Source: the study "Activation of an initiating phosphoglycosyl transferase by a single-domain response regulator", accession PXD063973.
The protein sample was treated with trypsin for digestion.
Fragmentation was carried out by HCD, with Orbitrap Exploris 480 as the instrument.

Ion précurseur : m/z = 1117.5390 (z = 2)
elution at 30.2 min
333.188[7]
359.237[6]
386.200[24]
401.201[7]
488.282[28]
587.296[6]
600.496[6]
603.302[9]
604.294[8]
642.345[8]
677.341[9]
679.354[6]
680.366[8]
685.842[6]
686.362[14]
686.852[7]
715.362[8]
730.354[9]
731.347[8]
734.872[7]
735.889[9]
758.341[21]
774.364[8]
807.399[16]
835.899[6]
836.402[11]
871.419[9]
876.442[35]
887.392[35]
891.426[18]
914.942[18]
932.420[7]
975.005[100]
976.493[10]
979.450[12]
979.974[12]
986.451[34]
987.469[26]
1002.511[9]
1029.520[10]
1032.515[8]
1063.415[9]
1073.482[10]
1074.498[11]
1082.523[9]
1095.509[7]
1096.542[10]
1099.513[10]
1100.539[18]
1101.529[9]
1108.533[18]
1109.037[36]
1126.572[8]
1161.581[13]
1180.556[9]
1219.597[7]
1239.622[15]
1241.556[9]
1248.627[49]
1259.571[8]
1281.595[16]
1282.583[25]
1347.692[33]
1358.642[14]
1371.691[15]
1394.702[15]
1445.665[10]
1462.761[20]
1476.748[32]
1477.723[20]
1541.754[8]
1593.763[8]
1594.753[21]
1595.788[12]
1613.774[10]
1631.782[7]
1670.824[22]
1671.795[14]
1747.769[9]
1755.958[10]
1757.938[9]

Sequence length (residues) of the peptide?
Its length is 20 residues.

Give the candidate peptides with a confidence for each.
YLESAGHEVSWVSSVDEALR
Certainty: 0.99
Also possible: none in contention

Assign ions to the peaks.
* 359.24 = y3
* 401.20 = int. LESA
* 488.28 = y4
* 603.30 = y5
* 730.35 = y13-NH3²⁺
* 758.34 = b7
* 807.40 = y14²⁺
* 835.90 = y15²⁺
* 836.40 = y15²⁺+i
* 871.42 = y16²⁺
* 876.44 = y8
* 887.39 = b8
* 914.94 = y17²⁺
* 979.45 = y18²⁺
* 986.45 = b9
* 1073.48 = b10
* 1108.53 = precursor-H2O²⁺
* 1109.04 = precursor-NH3²⁺
* 1161.58 = y10
* 1241.56 = b11-H2O
* 1248.63 = y11
* 1259.57 = b11
* 1347.69 = y12
* 1358.64 = b12
* 1445.67 = b13
* 1476.75 = y13
* 1595.79 = y14-H2O
* 1613.77 = y14
* 1631.78 = b15
* 1670.82 = y15

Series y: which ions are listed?
y3, y4, y5, y8, y10, y11, y12, y13, y14, y15, y16, y17 and y18.

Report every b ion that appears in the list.
b7, b8, b9, b10, b11, b12, b13 and b15.

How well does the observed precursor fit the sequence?
Theoretical m/z 1117.5398; mass error -0.8 ppm.